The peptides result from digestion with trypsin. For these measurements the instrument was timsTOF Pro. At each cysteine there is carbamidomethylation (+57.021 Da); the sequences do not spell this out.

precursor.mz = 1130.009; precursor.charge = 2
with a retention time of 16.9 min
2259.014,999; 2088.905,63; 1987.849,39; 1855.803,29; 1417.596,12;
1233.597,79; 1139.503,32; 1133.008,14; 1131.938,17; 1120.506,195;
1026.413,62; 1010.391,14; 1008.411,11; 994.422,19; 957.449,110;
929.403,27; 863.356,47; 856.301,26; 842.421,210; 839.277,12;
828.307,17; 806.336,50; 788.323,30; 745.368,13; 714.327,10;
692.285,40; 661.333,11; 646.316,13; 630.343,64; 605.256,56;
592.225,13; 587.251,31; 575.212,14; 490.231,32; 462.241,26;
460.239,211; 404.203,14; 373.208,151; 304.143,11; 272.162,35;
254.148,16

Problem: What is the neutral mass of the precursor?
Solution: 2258.003 Da = 2 × (m/z − 1.00728).

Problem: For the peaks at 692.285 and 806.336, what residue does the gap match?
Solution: The observed gap, 114.051, agrees with the residue mass of asparagine (N), 114.043.

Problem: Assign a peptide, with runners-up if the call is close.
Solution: AVTMSDSNGYIYDPDGISPEK
Confidence: 0.99

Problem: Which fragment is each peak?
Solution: 254.148 (b3-H2O), 272.162 (b3), 373.208 (y3), 460.239 (y4), 490.231 (b5), 587.251 (b6-H2O), 605.256 (b6), 630.343 (y6), 692.285 (b7), 745.368 (y7), 788.323 (b8-H2O), 806.336 (b8), 842.421 (y8), 863.356 (b9), 957.449 (y9), 994.422 (y18²⁺), 1008.411 (b10-H2O), 1026.413 (b10), 1120.506 (y10), 1139.503 (b11), 1233.597 (y11), 1417.596 (b13), 1987.849 (y18), 2088.905 (y19), 2259.014 (parent)

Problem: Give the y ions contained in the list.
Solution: y3, y4, y6, y7, y8, y9, y10, y11, y18 and y19.

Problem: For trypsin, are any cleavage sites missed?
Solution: There are none.

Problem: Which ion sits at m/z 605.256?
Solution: Peak at m/z 605.256, assigned b6: the first 6 residues (AVTMSD), charge 1+.

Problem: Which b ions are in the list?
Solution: b3, b5, b6, b7, b8, b9, b10, b11 and b13.